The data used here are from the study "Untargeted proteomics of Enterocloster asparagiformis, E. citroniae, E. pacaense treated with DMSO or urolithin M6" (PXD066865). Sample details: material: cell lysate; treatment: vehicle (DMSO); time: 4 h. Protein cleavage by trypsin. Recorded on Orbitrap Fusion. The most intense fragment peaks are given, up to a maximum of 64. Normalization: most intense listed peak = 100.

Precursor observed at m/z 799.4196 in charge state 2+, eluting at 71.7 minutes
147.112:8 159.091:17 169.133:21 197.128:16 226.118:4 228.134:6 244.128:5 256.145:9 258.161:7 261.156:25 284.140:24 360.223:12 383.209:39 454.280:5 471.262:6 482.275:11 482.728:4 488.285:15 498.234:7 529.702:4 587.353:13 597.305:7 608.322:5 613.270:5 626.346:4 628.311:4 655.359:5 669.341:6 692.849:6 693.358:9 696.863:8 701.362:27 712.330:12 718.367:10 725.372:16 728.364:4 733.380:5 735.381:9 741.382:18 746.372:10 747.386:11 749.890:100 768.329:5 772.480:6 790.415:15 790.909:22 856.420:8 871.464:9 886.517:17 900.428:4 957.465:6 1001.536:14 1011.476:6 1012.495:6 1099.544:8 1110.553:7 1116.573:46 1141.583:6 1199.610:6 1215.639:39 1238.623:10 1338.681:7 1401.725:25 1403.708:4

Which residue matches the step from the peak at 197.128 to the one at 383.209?
The peaks are 186.081 apart, matching tryptophan (W) with residue mass 186.079.

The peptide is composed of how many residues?
Residue count: 14.

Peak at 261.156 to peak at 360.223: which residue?
That is a gap of 99.067, so it matches valine (V) (residue mass 99.068).

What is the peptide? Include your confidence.
1) VPWVDDNGKVQVNK, probability 0.99

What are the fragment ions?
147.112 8 y1
159.091 17 Imm-W
169.133 21 a2
197.128 16 b2
226.118 4 ?
228.134 6 int VQ
244.128 5 y2-17
256.145 9 int PW-28
258.161 7 ?
261.156 25 y2
284.140 24 int PW
360.223 12 y3
383.209 39 b3
454.280 5 a4
471.262 6 y4-17
482.275 11 b4
482.728 4 ?
488.285 15 y4
498.234 7 int PWVD
529.702 4 ?
587.353 13 y5
597.305 7 b5
608.322 5 y11^2
613.270 5 ?
626.346 4 ?
628.311 4 ?
655.359 5 ?
669.341 6 b12^2
692.849 6 y12-17^2
693.358 9 ?
696.863 8 ?
701.362 27 y12^2
712.330 12 b6
718.367 10 ?
725.372 16 ?
728.364 4 ?
733.380 5 ?
735.381 9 ?
741.382 18 y13-17^2
746.372 10 ?
747.386 11 ?
749.890 100 y13^2
768.329 5 ?
772.480 6 y7
790.415 15 p-18^2
790.909 22 p-17^2
856.420 8 ?
871.464 9 ?
886.517 17 y8
900.428 4 ?
957.465 6 ?
1001.536 14 y9
1011.476 6 b9
1012.495 6 ?
1099.544 8 y10-17
1110.553 7 b10
1116.573 46 y10
1141.583 6 ?
1199.610 6 ?
1215.639 39 y11
1238.623 10 b11
1338.681 7 ?
1401.725 25 y12
1403.708 4 ?